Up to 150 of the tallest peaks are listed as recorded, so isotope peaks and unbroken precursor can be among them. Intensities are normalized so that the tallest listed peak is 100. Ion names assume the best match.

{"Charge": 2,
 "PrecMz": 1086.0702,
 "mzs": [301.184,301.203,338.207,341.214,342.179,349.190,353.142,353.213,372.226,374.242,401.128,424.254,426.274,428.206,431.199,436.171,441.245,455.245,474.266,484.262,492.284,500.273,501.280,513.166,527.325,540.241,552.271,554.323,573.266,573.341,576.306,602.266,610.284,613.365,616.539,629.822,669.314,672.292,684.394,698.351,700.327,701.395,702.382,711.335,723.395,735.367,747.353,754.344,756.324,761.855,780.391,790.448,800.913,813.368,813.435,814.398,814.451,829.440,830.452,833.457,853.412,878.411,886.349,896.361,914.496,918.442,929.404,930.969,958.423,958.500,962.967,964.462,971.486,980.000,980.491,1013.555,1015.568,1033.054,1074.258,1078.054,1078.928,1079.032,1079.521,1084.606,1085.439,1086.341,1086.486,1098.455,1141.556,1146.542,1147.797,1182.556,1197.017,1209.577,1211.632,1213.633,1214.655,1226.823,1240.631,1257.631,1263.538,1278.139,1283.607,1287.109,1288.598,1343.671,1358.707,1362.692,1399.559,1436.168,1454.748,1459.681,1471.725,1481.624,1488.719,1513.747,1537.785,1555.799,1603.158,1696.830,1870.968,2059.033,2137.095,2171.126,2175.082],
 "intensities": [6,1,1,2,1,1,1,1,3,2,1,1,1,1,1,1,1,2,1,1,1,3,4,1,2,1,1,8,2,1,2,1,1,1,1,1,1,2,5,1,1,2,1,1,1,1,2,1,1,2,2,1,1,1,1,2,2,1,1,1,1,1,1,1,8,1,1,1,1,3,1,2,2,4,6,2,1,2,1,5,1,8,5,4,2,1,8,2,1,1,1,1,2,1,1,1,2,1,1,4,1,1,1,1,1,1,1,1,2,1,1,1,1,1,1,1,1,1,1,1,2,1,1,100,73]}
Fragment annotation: 301.184 [y3 +PGK], 372.226 [y4 +A], 500.273 [y5 +Q], 613.365 [y6 +L], 684.394 [y7 +A], 813.435 [y8 +E], 914.496 [y9 +T], 1013.555 [y10 +V], 1213.633 [y12 +EA], 980.000 [y19^2], 341.214 [b3 +LVQ], 554.323 [b6 +GGV], 701.395 [b7 +F], 829.440 [b8 +Q], 958.500 [b9 +E], 1257.631 [b12 +EAV], 1358.707 [b13 +T], 1870.968 [b18], 971.486 [y19-NH3^2], 1141.556 [b11-NH3], 1240.631 [b12-NH3], 2171.126 [precursor]
Top candidate: LVQGGVFQEEAVTEALQAPGK (prob. 99%)
Calculated mass: 2170.1270 Da; Error: -0.5 ppm; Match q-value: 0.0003; Protein: 5-oxoprolinase (Oplah, Q8K010); Organism: Mus musculus; Neutral mass: 2170.126 Da

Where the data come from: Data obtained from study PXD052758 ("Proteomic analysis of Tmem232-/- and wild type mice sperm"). The biological source of the sample is Mus musculus. For digestion, trypsin was used. The measurements were made on timsTOF Pro. Where isotope peaks gave a fragment's charge, it was converted to its singly charged m/z.